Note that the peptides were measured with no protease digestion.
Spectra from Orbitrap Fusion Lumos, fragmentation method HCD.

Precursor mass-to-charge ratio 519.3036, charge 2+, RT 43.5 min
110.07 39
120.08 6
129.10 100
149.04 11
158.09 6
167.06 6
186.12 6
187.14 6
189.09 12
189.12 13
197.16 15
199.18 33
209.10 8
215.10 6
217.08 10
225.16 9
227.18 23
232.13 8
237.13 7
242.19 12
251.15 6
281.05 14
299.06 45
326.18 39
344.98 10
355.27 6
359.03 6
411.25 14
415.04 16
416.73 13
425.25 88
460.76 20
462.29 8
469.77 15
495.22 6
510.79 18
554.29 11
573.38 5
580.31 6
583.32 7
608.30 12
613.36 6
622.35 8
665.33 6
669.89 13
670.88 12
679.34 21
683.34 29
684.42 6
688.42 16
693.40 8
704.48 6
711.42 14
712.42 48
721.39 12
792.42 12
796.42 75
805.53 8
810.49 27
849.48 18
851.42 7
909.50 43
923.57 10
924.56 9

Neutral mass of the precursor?
The neutral mass is 1036.593 Da, from (m/z − 1.00728) × 2.

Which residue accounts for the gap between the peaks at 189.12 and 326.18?
The match is histidine (H): gap 137.06, residue mass 137.06.

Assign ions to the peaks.
189.12 y2 | 326.18 y3 | 554.29 y5 | 683.34 y6 | 796.42 y7 | 909.50 y8 | 242.19 b2 | 355.27 b3 | 613.36 b5 | 712.42 b6 | 849.48 b7 | 460.76 b8^2 | 665.33 y6-H2O | 225.16 b2-NH3 | 416.73 b7-NH3^2 | 684.42 a6 | 510.79 precursor-NH3^2 | 209.10 internal HA | 237.13 internal VH | 495.22 internal EEVH | 110.07 imm. H

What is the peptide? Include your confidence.
KLIEEVHAV
Probability: 0.99
Apparently also in the isolation window: ILVKHLTNV [z=2] - 227.18 b2 | 232.13 y2 | 583.32 y5 | 704.48 b6 | 711.42 y6 | 805.53 b7 | 810.49 y7 | 923.57 y8